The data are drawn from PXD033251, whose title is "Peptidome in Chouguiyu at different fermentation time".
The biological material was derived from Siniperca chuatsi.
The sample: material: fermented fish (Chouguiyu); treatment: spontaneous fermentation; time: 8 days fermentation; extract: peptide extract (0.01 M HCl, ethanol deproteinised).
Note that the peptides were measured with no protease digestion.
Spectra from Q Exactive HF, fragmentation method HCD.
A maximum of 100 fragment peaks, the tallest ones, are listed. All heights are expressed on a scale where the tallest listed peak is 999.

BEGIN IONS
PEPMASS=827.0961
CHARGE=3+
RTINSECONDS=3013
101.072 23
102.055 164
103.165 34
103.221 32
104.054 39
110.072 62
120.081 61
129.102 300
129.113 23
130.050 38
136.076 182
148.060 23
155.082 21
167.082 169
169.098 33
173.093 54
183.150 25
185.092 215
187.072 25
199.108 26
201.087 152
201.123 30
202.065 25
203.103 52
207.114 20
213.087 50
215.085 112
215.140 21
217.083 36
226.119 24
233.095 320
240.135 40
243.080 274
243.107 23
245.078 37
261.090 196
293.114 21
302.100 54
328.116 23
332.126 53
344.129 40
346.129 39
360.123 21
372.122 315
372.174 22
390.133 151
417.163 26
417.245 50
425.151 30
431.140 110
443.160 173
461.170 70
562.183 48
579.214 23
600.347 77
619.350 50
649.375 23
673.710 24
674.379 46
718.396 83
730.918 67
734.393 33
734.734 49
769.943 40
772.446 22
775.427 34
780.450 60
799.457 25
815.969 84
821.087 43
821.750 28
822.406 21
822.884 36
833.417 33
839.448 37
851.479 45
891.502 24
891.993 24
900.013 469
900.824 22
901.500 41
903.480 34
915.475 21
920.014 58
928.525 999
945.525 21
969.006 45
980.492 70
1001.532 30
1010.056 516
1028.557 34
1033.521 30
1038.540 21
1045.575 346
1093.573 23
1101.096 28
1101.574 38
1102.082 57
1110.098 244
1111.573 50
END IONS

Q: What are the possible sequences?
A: EMEAYGPAAVYLRKPEKERIE [0.99]

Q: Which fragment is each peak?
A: 148.060 = y1 | 417.245 = y3 | 674.379 = y5 | 730.918 = y11^2 | 780.450 = y12^2 | 815.969 = y13^2 | 851.479 = y14^2 | 900.013 = y15^2 | 928.525 = y16^2 | 1010.056 = y17^2 | 1045.575 = y18^2 | 1110.098 = y19^2 | 261.090 = b2 | 390.133 = b3 | 461.170 = b4 | 130.050 = y1-H2O | 891.502 = y15-NH3^2 | 920.014 = y16-NH3^2 | 1001.532 = y17-NH3^2 | 1101.096 = y19-H2O^2 | 243.080 = b2-H2O | 372.122 = b3-H2O | 443.160 = b4-H2O | 102.055 = a1 | 233.095 = a2 | 821.087 = prec-H2O^3 | 155.082 = int GP | 169.098 = int PA | 173.093 = int EA-CO | 201.087 = int EA | 226.119 = int GPA | 240.135 = int PAA | 332.126 = int MEA | 104.054 = imm. M | 129.113 = imm. R | 136.076 = imm. Y

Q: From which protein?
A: Fast skeletal muscle myosin heavy chain isoform 2 (G0YU49), residues 6 to 26 (not unique: other genes encoding it, 3).

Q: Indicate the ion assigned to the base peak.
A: Peak at m/z 928.525, assigned y16^2: the last 16 residues (GPAAVYLRKPEKERIE), charge 2+.

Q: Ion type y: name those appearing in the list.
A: y1, y3, y5, y11, y12, y13, y14, y15, y16, y17, y18 and y19.

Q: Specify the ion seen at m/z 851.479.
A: What appears at m/z 851.479 is y14^2, namely the last 14 residues (AAVYLRKPEKERIE), charge 2+.